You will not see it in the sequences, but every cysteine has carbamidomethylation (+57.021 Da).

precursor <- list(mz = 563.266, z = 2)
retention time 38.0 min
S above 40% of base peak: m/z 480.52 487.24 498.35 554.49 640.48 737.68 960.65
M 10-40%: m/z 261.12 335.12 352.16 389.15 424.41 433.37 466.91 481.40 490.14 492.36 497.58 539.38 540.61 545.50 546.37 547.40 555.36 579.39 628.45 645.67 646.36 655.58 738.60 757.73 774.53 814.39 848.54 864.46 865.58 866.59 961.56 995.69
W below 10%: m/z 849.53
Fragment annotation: 554.49 [precursor-H2O²⁺] | 737.68 [y6] | 480.52 [y3] | 960.65 [b8] | 646.36 [b6] | 865.58 [y7] | 352.16 [y2] | 738.60 [y6+i] | 433.37 [y7²⁺] | 481.40 [y3+i] | 848.54 [y7-NH3] | 628.45 [b6-H2O] | 774.53 [b7] | 961.56 [b8+i] | 261.12 [b2] | 389.15 [b3] | 579.39 [y4] | 849.53 [y7-NH3+i]
Matches:
1) MEQGTVKWF (good)
Bond coverage: 6 of 8
From protein: Cold shock protein CspC (cspC, P39158)
Organism: Bacillus subtilis
Neutral mass: 1124.517 Da
Specificity: one end was not made by the enzyme
Order not fixed by the main ion series: M1-E2, G4-T5

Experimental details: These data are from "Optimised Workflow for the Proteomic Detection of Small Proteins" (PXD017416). Origin (species): Bacillus subtilis subsp. subtilis str. 168. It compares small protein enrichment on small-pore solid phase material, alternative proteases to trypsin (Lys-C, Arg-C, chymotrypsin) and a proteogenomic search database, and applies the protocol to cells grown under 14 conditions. Sample details: strain: 168 trp+; material: cells (intracellular proteins); extract: Arg-C digest; method: LTQ Orbitrap Elite, CID. The digesting enzyme was trypsin. Dissociation method: CID. Fragment m/z values are accurate only to about 0.5.